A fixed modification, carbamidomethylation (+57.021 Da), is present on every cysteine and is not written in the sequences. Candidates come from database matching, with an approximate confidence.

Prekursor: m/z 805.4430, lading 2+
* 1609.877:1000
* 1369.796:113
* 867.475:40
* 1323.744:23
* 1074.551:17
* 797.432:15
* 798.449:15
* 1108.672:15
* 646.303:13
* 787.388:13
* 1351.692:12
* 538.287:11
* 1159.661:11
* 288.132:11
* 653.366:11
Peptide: TWQK(hib)IHEPIMLK [very weak, 30%]; or none of these [moderate, 70%]
Fragment assignments:
m/z 867.48: y7
m/z 288.13: b2
m/z 653.37: y10-17^2
m/z 1609.88: prec

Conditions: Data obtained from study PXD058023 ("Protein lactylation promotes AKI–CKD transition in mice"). The sample was sourced from Mus musculus. Recorded for this sample: material: kidney. The enzyme used for digestion was trypsin. The instrument used was timsTOF Pro. Fragment m/z values are singly charged equivalents where a charge could be assigned, and as recorded otherwise.